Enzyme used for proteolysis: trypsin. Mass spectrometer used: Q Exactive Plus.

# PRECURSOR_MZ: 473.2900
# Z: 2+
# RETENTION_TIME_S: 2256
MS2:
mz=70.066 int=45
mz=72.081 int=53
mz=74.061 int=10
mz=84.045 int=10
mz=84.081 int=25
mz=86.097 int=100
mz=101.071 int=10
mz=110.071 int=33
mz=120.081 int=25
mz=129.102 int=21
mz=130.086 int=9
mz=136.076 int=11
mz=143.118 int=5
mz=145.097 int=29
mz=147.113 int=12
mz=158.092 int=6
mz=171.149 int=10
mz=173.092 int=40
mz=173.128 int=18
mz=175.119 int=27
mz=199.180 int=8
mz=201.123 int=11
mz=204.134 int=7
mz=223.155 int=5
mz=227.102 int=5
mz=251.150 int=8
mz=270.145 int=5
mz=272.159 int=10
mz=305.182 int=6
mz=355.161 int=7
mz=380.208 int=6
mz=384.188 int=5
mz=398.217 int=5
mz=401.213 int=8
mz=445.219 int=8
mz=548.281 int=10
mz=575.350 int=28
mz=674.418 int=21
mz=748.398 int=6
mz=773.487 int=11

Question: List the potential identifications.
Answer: TAVVSISLR
Confidence in the match: 98%

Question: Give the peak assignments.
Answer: 72.081 is immonium V; 74.061 is a1; 86.097 is immonium L/I; 145.097 is a2; 158.092 is y1-NH3; 173.092 is b2; 173.128 is internal-SI-CO; 175.119 is y1; 201.123 is internal-SI; 272.159 is b3; 575.350 is y5; 674.418 is y6; 773.487 is y7

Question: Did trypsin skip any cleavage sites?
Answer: Zero.